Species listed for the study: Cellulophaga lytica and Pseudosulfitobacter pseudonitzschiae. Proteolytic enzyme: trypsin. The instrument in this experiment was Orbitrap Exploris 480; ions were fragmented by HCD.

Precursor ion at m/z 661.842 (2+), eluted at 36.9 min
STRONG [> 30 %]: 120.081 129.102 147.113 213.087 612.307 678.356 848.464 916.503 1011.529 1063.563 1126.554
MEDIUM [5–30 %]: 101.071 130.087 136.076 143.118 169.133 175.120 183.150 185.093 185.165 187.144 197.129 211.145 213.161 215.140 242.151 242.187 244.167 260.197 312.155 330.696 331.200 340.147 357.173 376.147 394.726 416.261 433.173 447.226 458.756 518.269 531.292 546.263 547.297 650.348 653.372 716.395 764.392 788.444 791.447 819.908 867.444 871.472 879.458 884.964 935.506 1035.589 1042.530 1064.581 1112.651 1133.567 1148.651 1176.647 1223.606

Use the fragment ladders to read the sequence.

Given a precursor m/z of 661.842 and a charge of 2+, the neutral mass equals 1321.669 Da.

Here is the y series, read from the C-terminus and starting from water plus a proton (19.018):
y1 175.120: +156.102 = R
y? 416.261: +241.141 = maybe L/I + Q; order not shown
y? 531.292: +115.031 = D
y? 678.356: +147.064 = F
y? 791.447: +113.091 = L/I
y? 848.464: +57.017 = G
y? 1011.529: +163.065 = Y
y? 1126.554: +115.025 = D
y? 1223.606: +97.052 = P
Step from the last y ion to MH+: 99.07 = V

For the b series, read from the N-terminus and start from a proton (1.007):
b2 197.129: +196.122 = maybe P + V; order not shown
b3 312.155: +115.026 = D

Putting the steps together: VPDYGLFD<gap 241.141>R. This is not a full sequence. Each L may be isoleucine.

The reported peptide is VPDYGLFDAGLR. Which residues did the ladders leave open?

AGL accounts for the 241.141 gap (calc. 241.143).
Calculated mass 1321.667 Da; observed 1321.669 Da.

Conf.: confident
Peak labels:
120.081 → immonium F
136.076 → immonium Y
169.133 → a2
175.120 → y1
185.093 → int(PD-CO)
197.129 → b2
213.087 → int(PD)
242.151 → int(AGL)
312.155 → b3
416.261 → y4
433.173 → int(PDYG)
447.226 → int(LFDA)
531.292 → y5
612.307 → y11^2
678.356 → y6
791.447 → y7
848.464 → y8
1011.529 → y9
1126.554 → y10
1223.606 → y11
Probably co-isolated: RYNLLQQFLK (2+), giving y1 147.113, y2 260.197, b4 547.297, b6 788.444, b7 916.503, b8 1063.563, b9 1176.647